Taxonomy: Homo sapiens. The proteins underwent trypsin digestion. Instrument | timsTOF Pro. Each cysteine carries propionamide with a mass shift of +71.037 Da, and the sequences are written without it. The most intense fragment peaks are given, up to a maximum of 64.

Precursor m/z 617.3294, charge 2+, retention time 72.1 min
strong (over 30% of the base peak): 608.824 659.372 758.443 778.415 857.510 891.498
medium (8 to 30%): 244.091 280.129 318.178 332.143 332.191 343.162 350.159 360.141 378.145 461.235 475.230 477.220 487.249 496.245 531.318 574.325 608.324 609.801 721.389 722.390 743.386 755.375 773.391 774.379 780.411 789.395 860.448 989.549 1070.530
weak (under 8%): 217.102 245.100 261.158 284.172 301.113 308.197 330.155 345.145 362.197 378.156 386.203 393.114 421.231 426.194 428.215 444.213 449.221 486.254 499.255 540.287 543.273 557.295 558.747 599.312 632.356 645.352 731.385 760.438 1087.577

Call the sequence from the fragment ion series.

Precursor m/z 617.3294 at 2+ works out to 1232.644 Da neutral mass.

The y series is read from the C-terminus and starts from water plus a proton (19.018):
y2 261.158: +242.140 = tentatively E + L/I, or K + N, order unknown
y3 332.191: +71.033 = A
y4 461.235: +129.044 = E
y5 574.325: +113.090 = L/I
y6 721.389: +147.064 = F
y7 778.415: +57.026 = G
y8 891.498: +113.083 = L/I
How far from the last y ion to MH+? 342.15 = a gap of unknown composition

b ions in order from the N-terminus, measured from a proton (1.007):
b2 244.091: +243.084 = tentatively D + Q, or E + N, or G + W, order unknown
b3 343.162: +99.071 = V

These steps get as far as <gap 243.084>VLGFLEA<gap 242.140>, leaving the gaps open. Each L may be isoleucine.

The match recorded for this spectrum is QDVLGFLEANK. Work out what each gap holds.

Gap 243.084 -> QD (243.086)
Gap 242.140 -> NK (242.138)
The peptide's calculated mass is 1232.640 Da.

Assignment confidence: 99%
Identified fragments: 244.091 = b2, 261.158 = y2, 332.191 = y3, 343.162 = b3, 428.215 = int. LEAN, 444.213 = y4-NH3, 461.235 = y4, 496.245 = b5-NH3, 557.295 = y5-NH3, 574.325 = y5, 608.324 = p-H2O(2+), 608.824 = p-NH3(2+), 721.389 = y6, 778.415 = y7, 891.498 = y8, 1070.530 = b10-NH3, 1087.577 = y10-H2O